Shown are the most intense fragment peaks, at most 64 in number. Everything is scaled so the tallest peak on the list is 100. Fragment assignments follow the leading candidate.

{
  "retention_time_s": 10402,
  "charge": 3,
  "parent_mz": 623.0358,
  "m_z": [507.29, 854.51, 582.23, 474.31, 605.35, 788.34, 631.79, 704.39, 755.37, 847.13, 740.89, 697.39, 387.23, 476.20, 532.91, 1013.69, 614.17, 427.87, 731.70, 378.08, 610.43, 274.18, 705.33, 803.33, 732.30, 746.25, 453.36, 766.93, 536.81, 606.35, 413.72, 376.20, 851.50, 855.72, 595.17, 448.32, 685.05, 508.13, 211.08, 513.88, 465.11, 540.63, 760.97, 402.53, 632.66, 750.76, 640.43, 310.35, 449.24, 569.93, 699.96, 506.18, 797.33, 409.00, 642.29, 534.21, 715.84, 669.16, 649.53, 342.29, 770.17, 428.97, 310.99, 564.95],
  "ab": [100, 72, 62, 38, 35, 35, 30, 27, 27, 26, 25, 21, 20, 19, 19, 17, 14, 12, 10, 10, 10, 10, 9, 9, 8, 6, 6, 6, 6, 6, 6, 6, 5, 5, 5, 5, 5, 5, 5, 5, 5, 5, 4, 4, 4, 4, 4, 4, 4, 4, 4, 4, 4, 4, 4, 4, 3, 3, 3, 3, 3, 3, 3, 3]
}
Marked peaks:
y2 +VR: 274.18
y3 +L: 387.23
y4 +S: 474.31
y5 +M: 605.35
y6 +V: 704.39
y7 +V: 803.33
y9 +PL: 1013.69
y9^2: 507.29
y11^2 +DV: 614.17
b4: 640.43
b5 +D: 755.37
b6 +V: 854.51
b6^2: 427.87
b7^2 +P: 476.20
b8^2 +L: 532.91
b9^2 +V: 582.23
b10^2 +V: 631.79
b11^2 +M: 697.39
b12^2 +S: 740.89
b14^2 +LV: 847.13
b13-18^2: 788.34
y5 isotope: 606.35
y6 isotope: 705.33
Hits:
  (+229.16)-LAPEDVPLVVMSLVR: firm, 99%
PTMs: a TMT 6/10/11-plex tag on the N-terminus
Chemical formula: C82[13C]4H148N19[15N]O23S
Error: +0.2 ppm
Explained intensity: 76%
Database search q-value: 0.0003
Protein match: Charged multivesicular body protein 7 (PAPYR_11158, A0ABQ8U4D6)
Species: Paratrimastix pyriformis
Neutral mass: 1866.086 Da
Order not shown by the fragments: L1-E4

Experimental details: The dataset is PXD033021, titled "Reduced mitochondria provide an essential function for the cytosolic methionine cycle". The sample material stems from Paratrimastix pyriformis. Sample details: material: cells; tmt channels: differential centrifugation subcellular fractions (LOPIT). Digestion protease: trypsin. Mass spectrometer: Orbitrap Fusion. Fragmentation method: CID. The fragment scans are low resolution (about ±0.5 m/z).